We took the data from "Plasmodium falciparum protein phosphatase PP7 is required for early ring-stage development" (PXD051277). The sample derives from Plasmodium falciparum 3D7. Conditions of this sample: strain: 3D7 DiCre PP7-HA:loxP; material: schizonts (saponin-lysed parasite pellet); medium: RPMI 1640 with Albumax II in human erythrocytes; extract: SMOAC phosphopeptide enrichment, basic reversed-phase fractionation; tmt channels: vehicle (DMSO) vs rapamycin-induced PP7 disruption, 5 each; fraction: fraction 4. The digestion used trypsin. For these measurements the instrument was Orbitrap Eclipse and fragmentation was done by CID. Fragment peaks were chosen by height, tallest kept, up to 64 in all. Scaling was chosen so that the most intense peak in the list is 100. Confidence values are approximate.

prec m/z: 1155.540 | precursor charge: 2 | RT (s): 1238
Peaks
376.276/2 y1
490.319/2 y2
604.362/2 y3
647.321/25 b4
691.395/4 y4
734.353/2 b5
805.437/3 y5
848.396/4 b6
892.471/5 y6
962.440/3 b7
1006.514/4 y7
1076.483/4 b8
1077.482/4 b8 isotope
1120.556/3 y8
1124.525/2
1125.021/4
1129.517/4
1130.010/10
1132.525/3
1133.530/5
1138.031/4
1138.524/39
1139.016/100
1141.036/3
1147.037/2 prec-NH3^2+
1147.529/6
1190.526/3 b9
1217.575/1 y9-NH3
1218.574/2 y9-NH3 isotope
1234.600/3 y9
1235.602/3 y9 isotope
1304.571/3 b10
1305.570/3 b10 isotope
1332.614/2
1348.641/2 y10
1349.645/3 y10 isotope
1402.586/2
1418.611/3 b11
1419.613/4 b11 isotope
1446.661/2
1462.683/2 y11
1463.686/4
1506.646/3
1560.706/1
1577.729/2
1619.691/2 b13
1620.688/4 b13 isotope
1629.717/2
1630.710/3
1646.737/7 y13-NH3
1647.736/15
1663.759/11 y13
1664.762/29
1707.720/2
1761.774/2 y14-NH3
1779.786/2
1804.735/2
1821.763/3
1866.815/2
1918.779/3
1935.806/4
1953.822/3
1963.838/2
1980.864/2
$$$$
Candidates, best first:
1. (+229.16)-TNSDSNNNNNNSNSNNK(+229.16) | very strong
Modified residues: a TMT 6/10/11-plex tag on the N-terminus and a TMT 6/10/11-plex tag on K17 | Chemical formula: C82[13C]8H146N30[15N]2O39 | Theoretical neutral mass: 2309.0634 Da | Explained intensity: 32% | Protein's organism: Plasmodium falciparum | Measured neutral mass: 2309.065 Da